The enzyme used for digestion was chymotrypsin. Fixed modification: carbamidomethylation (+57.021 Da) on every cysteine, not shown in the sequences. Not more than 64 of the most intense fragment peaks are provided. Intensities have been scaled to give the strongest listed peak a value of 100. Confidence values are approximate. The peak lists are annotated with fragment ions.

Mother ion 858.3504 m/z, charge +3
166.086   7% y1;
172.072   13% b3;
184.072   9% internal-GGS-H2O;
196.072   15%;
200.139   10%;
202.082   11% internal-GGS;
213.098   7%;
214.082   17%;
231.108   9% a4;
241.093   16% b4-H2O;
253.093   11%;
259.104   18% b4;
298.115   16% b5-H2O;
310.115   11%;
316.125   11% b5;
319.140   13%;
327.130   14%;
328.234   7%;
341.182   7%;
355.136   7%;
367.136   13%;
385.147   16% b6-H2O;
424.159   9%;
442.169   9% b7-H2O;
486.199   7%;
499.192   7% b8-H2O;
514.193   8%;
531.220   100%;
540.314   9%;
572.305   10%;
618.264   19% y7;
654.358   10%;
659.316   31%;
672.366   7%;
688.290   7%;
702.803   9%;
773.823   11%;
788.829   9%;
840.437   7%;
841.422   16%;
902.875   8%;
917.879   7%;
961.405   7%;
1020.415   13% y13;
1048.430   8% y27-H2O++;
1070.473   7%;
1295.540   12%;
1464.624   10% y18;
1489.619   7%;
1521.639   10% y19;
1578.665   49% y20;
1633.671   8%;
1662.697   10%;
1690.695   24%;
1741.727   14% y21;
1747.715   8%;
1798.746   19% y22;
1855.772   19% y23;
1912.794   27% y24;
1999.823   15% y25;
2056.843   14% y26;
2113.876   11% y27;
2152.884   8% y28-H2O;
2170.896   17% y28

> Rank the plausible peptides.
GGGSGSGGGSGGGYGGGSGSRGGSGGSHGGGSGF
Match probability: 99%
Competing matches: none close

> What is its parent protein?
Keratin, type I cytoskeletal 9 (KRT9, P35527, Homo sapiens), residues 559 to 592.